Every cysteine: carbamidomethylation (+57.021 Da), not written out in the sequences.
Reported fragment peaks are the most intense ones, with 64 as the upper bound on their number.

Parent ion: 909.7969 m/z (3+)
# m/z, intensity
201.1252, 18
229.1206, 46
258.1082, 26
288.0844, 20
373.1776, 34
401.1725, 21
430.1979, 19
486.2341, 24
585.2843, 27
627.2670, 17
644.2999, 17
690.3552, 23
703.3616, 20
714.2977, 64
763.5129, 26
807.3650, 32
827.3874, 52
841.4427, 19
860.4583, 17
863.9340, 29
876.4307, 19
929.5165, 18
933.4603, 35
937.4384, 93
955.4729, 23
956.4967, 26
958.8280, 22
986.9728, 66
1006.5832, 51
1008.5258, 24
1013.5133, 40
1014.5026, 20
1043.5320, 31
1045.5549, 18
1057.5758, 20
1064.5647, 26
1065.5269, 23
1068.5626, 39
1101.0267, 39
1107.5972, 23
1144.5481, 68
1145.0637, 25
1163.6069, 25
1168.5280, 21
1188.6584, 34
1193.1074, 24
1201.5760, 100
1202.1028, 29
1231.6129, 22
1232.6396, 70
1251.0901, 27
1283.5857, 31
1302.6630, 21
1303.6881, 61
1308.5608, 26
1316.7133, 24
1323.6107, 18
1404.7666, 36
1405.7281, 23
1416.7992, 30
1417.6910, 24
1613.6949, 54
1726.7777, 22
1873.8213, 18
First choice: (-17.03)-QLHNTLWGMVCPAETPEGHAVGLVK
Confidence: 90%
Formula: C121H187N33O35S2
Mass error: +13.9 ppm
Bond coverage: 6 of 24
Source protein: DNA-directed RNA polymerase II subunit RPB2 (POLR2B, P30876)
Protein positions: 500-524
What each peak is: y10 1006.5832, y14 1404.7666, b8 933.4603, y11 1107.5972, b6 690.3552, b7 876.4307, b11 1323.6107

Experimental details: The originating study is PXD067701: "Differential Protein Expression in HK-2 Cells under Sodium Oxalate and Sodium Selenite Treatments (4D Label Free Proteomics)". Biological source: Homo sapiens. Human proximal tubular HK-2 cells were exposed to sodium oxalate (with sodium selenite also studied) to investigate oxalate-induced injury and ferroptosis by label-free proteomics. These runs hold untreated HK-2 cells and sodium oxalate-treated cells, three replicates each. Sample details: strain: HK-2; material: cells. The protein sample was treated with trypsin for digestion. Mass spectrometer: Q Exactive. Fragmentation method: HCD.